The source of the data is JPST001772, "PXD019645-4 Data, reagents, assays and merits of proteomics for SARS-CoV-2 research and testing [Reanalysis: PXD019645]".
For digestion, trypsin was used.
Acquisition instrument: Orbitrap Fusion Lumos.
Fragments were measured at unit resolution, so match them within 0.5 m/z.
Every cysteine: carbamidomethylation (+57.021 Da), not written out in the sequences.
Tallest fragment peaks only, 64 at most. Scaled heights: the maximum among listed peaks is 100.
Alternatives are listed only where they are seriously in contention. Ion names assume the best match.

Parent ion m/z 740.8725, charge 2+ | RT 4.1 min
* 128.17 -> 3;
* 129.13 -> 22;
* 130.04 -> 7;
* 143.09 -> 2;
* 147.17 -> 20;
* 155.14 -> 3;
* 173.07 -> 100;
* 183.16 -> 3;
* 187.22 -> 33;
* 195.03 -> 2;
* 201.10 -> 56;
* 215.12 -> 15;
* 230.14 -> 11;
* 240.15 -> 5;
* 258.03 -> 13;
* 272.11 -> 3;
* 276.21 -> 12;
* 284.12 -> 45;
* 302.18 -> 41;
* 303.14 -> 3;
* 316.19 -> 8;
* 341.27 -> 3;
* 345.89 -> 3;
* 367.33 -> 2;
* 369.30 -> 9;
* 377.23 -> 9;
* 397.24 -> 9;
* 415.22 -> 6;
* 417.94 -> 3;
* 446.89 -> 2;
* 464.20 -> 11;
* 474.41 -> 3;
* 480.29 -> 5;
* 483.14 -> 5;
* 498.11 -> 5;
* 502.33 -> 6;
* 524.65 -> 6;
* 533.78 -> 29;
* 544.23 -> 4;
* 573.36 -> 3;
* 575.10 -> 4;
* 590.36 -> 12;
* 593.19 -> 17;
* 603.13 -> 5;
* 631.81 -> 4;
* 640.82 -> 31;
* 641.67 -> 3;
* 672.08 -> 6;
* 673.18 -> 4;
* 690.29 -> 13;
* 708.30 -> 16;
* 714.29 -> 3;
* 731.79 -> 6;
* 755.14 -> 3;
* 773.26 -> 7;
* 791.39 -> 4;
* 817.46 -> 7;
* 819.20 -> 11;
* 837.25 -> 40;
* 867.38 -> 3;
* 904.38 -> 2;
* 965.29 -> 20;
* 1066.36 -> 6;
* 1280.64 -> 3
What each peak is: 129.13 [y1-H2O], 147.17 [y1], 173.07 [a2], 183.16 [b2-H2O], 201.10 [b2], 258.03 [y2-H2O], 276.21 [y2], 284.12 [b3-H2O], 302.18 [b3], 377.23 [y3], 397.24 [b4-H2O], 415.22 [b4], 464.20 [y4], 533.78 [y9++], 575.10 [y5-H2O], 590.36 [y10++], 593.19 [y5], 640.82 [y11++], 690.29 [y6-H2O or y12++], 708.30 [y6], 773.26 [b7], 819.20 [y7-H2O], 837.25 [y7], 965.29 [y8], 1066.36 [y9], 1280.64 [y11]
Putative IDs:
  TVTITKEDESTEK (confidence 99%)
Molecular formula: C61H105N15O27 | Calculated monoisotopic mass: 1479.7304 Da | Precursor mass error: +0.0 ppm | Matched intensity: 73% | Bonds covered: 11 of 12